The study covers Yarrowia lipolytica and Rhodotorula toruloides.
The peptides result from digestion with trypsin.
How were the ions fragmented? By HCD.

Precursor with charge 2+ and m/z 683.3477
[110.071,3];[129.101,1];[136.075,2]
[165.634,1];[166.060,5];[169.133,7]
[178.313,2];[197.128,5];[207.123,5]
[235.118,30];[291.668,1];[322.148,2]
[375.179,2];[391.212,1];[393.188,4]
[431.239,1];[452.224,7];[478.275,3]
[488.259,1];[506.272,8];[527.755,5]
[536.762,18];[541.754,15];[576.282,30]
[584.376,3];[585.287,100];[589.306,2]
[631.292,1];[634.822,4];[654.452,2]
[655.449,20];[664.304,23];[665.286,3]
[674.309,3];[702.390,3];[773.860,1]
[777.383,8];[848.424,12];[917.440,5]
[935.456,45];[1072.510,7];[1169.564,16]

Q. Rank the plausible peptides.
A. PVPHSAIPDNYR, very high, 99%

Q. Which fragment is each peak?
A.
| m/z | ion |
|---|---|
| 585.287 | y10++ |
| 935.456 | y8 |
| 235.118 | internal PH |
| 576.282 | y10-H2O++ |
| 664.304 | y5 |
| 536.762 | y9++ |
| 1169.564 | y10 |
| 848.424 | y7 |
| 777.383 | y6 |
| 506.272 | internal PHSAI |
| 452.224 | y3 |
| 169.133 | a2 |
| 1072.510 | y9 |
| 527.755 | y9-H2O++ |
| 197.128 | b2 |
| 917.440 | y8-H2O |
| 207.123 | internal PH-CO |
| 393.188 | internal PHSA |
| 634.822 | y11++ |
| 110.071 | imm(H) |
| 702.390 | b7 |
| 322.148 | internal PHS |
| 589.306 | b6 |
| 136.075 | imm(Y) |
| 431.239 | b4 |

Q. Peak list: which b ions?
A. b2, b4, b6 and b7.

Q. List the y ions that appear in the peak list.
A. y3, y5, y6, y7, y8, y9, y10 and y11.

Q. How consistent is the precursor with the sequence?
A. Theoretical m/z = 683.3491, thus error = -2.1 ppm.